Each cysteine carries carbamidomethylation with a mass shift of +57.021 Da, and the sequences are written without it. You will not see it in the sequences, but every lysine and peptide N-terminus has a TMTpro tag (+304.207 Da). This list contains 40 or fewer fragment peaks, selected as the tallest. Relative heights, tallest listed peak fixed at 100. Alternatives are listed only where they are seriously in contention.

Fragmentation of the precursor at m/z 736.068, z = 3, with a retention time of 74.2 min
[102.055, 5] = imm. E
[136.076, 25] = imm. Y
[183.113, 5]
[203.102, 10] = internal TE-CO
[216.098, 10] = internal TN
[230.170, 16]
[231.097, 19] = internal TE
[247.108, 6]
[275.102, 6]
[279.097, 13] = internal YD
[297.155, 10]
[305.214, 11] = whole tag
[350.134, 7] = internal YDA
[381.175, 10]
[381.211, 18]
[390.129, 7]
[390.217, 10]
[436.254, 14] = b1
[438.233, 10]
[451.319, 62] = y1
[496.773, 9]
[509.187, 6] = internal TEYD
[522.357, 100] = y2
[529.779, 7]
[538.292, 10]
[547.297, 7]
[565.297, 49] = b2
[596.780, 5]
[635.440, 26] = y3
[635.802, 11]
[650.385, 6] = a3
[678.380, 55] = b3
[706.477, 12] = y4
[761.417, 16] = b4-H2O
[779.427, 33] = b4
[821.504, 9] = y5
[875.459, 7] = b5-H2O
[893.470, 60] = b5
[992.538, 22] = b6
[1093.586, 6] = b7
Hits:
- MEITNVTEYDAIAK [0.99]
Modifications: only the fixed ones | Molecular formula: C85[13C]14H162N18[15N]4O31S | Monoisotopic mass: 2205.1848 Da | Intensity explained: 80% | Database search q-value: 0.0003 | Measured neutral mass: 2205.182 Da | Stretches of unproven order: E8-Y9

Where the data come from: The material is from Arabidopsis thaliana. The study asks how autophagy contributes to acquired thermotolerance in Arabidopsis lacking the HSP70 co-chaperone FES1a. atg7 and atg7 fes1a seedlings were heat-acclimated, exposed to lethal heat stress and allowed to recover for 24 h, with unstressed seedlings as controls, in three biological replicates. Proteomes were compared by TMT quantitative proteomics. Sample details: material: seedlings; medium: MS solid medium. The peptides come from proteins digested with trypsin. Spectra from Q Exactive HF, fragmentation method HCD.